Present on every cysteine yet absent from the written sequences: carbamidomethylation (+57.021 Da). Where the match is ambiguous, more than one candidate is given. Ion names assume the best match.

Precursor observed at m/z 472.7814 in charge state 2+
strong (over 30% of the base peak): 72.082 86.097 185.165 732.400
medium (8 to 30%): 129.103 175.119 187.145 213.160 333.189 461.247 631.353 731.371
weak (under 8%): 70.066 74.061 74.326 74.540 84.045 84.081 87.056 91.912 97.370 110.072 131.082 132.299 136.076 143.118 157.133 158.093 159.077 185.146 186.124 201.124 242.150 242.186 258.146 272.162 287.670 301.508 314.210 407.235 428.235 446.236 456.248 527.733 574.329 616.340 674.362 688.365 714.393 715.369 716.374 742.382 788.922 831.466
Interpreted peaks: 72.082 imm. V, 74.061 imm. T, 84.045 imm. Q-17, 86.097 imm. L/I, 131.082 int(TG-28), 158.093 y1-17, 159.077 int(TG), 175.119 y1, 185.165 a2, 201.124 int(VT), 213.160 b2, 242.150 int(LQ), 258.146 int(VTG), 272.162 int(TGL), 287.670 y5^2, 314.210 b3, 333.189 y3, 407.235 y8-18^2, 461.247 y4, 574.329 y5, 631.353 y6, 714.393 y7-18, 715.369 y7-17, 732.400 y7, 831.466 y8
Call: LVTGLQSAR - secure, 99%
Modified residues: none
Chemical formula: C40H73N13O13
Mass error: +3.3 ppm
Share of listed intensity explained: 77%
Bonds covered: 7 of 8
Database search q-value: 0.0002
Source protein: Putative cytochrome P450 (cyp0879, Q70AS1)
Organism: Streptomyces peucetius
Observed mass: 943.548 Da

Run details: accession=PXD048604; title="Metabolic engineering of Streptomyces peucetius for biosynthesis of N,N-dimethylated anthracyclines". Organism of origin: Streptomyces peucetius subsp. caesius. The proteins underwent trypsin digestion. Acquired on Q Exactive HF with HCD.